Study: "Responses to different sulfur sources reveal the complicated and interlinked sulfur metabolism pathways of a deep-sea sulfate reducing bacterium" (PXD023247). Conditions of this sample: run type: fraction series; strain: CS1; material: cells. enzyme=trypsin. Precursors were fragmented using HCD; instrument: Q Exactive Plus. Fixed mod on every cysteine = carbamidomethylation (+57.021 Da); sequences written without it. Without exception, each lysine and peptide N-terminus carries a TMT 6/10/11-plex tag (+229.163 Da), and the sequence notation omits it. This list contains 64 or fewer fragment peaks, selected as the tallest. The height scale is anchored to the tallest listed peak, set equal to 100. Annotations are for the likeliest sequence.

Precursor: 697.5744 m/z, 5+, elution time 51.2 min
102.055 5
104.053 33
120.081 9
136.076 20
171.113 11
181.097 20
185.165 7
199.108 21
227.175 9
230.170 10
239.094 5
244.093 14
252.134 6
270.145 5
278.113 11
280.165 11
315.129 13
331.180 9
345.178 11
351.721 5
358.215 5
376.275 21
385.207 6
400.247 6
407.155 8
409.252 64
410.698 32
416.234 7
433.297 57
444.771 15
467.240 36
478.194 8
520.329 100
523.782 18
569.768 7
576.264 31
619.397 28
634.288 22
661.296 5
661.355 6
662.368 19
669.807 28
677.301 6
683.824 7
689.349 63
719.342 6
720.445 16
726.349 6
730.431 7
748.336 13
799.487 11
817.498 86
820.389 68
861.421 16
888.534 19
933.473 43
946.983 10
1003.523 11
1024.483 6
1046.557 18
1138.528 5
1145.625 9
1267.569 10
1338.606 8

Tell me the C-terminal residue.
K = lysine.

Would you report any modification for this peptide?
Negative.

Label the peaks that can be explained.
y1 +K	376.275
y2 +G	433.297
y3 +S	520.329
y4 +V	619.397
y5 +T	720.445
y6 +P	817.498
y6++	409.252
y7 +A	888.534
y7++	444.771
b2 +AD	416.234
b3 +C	576.264
b4 +I	689.349
b5 +M	820.389
b6 +I	933.473
b7 +L	1046.557
b8 +V	1145.625
b15++	946.983
b16++ +I	1003.523
y5-H2O++	351.721
y6-H2O	799.487
y6-H2O++	400.247
a4	661.355
int(PT-CO)	171.113
int(PT-H2O)	181.097
int(PT)	199.108
int(IL)	227.175
int(DQ)	244.093
int(APT-H2O)	252.134
int(APT)	270.145
int(YN)	278.113
int(NEA)	315.129
int(TVSG)	345.178
int(IMI)	358.215
int(EAIA)	385.207
int(YNE)	407.155
int(YNEA)	478.194
int(PDQHQA)	677.301
imm. E	102.055
imm. M	104.053
imm. Y	136.076
intact tag	230.170

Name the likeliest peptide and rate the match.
{"ADCIMILVPDQHQAAIYNEAIAPTVSGK": "secure, 99%"}

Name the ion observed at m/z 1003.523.
You are looking at b16++ at m/z 1003.523, which corresponds to the first 16 residues (ADCIMILVPDQHQAAI), charge 2+.

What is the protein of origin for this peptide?
Ketol-acid reductoisomerase (NADP(+)) (ilvC, A0A6P1ZGI2), residues 73 to 100.